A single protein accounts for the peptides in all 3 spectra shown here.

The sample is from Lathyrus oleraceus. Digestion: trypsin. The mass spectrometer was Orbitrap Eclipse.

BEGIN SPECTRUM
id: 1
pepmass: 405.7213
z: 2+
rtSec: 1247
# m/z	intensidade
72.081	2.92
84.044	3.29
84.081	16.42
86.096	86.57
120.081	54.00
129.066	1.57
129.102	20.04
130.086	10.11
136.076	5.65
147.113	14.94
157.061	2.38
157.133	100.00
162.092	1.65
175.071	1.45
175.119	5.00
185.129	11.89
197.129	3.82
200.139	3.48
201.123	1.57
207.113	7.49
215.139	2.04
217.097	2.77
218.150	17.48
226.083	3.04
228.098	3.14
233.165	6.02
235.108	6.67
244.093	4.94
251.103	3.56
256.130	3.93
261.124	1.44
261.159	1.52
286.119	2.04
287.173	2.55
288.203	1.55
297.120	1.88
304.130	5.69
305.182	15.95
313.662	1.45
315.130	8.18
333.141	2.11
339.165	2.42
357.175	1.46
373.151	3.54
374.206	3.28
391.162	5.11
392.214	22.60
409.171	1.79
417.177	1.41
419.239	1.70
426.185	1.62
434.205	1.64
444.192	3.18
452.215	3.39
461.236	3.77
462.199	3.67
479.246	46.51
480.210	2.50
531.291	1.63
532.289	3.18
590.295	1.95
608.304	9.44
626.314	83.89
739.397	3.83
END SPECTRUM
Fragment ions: {"y1": 147.113, "y2": 218.150, "y3": 305.182, "y4": 392.214, "y5": 479.246, "y6": 626.314, "y6(2+)": 313.662, "y7": 739.397, "b2": 185.129, "y1-H2O": 129.102, "y1-NH3": 130.086, "y2-H2O": 200.139, "y2-NH3": 201.123, "y3-H2O": 287.173, "y4-H2O": 374.206, "y5-H2O": 461.236, "y6-H2O": 608.304, "a2": 157.133, "int(SS-H2O)": 157.061, "int(SS)": 175.071, "int(FS-CO)": 207.113, "int(FS-H2O)": 217.097, "int(LF-CO)": 233.165, "int(FS)": 235.108, "int(LF)": 261.159, "int(SSSA)": 333.141, "int(FSSS)": 409.171, "imm. K-NH3": 84.081, "imm. L/I": 86.096, "imm. F": 120.081}
Candidate: ALFSSSAK (prob. 0.99)

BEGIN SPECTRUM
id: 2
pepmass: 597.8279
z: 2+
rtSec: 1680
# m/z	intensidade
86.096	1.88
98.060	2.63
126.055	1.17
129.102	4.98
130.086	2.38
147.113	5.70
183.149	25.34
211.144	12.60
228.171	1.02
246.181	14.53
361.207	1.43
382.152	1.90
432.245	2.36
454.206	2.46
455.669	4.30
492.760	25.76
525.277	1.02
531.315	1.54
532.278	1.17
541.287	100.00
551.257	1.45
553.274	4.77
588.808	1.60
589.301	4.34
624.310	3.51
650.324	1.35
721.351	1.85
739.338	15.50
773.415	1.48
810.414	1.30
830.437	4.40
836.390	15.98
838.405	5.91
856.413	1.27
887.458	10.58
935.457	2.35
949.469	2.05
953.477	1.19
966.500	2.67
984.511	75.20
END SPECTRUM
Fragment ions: {"y1": 147.113, "y2": 246.181, "y3": 361.207, "y4": 432.245, "y5": 531.315, "y8": 773.415, "y9": 830.437, "y10": 887.458, "y11": 984.511, "y11(2+)": 492.760, "y12(2+)": 541.287, "b2": 211.144, "b11": 949.469, "y1-H2O": 129.102, "y1-NH3": 130.086, "y2-H2O": 228.171, "y11-H2O": 966.500, "y12-H2O(2+)": 532.278, "a2": 183.149, "int(PGGGGQ)": 454.206, "imm. L/I": 86.096}
Candidate: LPPGGGGQVADVK (prob. 0.99)

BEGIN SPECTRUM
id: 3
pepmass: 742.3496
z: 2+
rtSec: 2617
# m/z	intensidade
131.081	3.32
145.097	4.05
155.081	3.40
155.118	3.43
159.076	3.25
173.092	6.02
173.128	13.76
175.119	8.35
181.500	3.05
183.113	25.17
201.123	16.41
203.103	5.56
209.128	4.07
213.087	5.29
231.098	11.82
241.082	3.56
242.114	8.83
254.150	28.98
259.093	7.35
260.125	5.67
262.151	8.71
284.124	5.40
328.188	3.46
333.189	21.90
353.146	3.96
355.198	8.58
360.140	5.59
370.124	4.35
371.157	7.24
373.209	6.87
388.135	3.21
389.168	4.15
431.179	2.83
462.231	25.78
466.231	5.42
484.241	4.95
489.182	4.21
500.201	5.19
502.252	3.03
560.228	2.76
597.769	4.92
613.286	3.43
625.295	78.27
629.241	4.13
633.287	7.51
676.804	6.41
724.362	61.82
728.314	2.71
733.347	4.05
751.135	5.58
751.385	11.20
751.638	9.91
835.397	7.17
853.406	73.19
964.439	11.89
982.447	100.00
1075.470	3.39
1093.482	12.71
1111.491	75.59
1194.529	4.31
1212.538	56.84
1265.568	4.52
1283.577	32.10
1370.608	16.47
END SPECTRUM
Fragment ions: {"y1": 175.119, "y2": 262.151, "y3": 333.189, "y4": 462.231, "y5": 625.295, "y6": 724.362, "y7": 853.406, "y8": 982.447, "y9": 1111.491, "y10": 1212.538, "y11": 1283.577, "y12": 1370.608, "b2": 201.123, "b4": 373.209, "b5": 502.252, "y7-H2O": 835.397, "y8-H2O": 964.439, "y9-H2O": 1093.482, "y10-H2O": 1194.529, "y10-H2O(2+)": 597.769, "y11-H2O": 1265.568, "y11-H2O(2+)": 633.287, "y12-H2O(2+)": 676.804, "b2-H2O": 183.113, "b3-H2O": 254.150, "b4-H2O": 355.198, "b5-H2O": 484.241, "b6-H2O": 613.286, "a2": 173.128, "p-H2O(2+)": 733.347, "int(SA-CO)": 131.081, "int(AT-CO)": 145.097, "int(AT-H2O)": 155.081, "int(SA)": 159.076, "int(AT)": 173.092, "int(TE-CO)": 203.103, "int(TE-H2O)": 213.087, "int(TE)": 231.098, "int(EE-H2O)": 241.082, "int(SAT-H2O)": 242.114, "int(EE)": 259.093, "int(SAT)": 260.125, "int(TEE)": 360.140, "int(EEE-H2O)": 370.124, "int(EEE)": 388.135, "int(SATE)": 389.168, "int(ATEE)": 431.179, "int(TEEE)": 489.182}
Candidate: LSATEEEVYEASR (prob. 0.99)

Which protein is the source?
ABC transporter B member 25 (KIW84_021583, A0A9D4Y885, Pisum sativum).

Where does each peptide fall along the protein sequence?
ALFSSSAK (93-100), LPPGGGGQVADVK (117-129), LSATEEEVYEASR (581-593).

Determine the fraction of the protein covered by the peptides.
34 out of 732 residues (5%).